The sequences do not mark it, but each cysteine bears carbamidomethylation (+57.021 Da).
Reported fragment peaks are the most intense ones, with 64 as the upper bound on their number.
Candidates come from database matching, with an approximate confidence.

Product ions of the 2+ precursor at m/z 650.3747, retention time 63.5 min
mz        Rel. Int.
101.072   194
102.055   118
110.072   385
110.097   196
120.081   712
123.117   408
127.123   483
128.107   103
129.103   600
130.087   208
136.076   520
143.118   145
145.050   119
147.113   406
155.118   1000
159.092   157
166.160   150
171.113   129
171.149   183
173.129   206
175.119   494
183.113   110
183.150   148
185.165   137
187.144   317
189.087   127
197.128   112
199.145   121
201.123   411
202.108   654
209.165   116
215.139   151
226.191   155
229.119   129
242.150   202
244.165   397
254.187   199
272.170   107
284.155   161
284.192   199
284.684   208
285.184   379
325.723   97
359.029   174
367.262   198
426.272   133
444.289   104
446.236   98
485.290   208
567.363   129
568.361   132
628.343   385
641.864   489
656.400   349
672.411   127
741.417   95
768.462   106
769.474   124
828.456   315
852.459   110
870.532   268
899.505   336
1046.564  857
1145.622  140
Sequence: [+26.0157]-KVFASLPQVER
Certainty: low
Other candidates: nothing close
Precursor neutral mass: 1298.735 Da
Matched peaks: 155.118 (b1); 1046.564 (y9); 120.081 (Imm-F); 175.119 (y1); 641.864 (precursor-NH3^2); 127.123 (a1); 628.343 (y5); 899.505 (y8); 828.456 (y7); 254.187 (b2); 101.072 (Imm-Q); 226.191 (a2); 1145.622 (y10); 672.411 (b6); 769.474 (b7); 102.055 (Imm-E); 741.417 (y6)

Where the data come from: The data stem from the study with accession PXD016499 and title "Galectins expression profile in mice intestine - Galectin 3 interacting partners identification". In terms of species, the sample is from Mus musculus. Sample conditions: strain: C57BL/6; material: jejunum enterocytes. Protease: trypsin. Tandem mass spectra were obtained by HCD.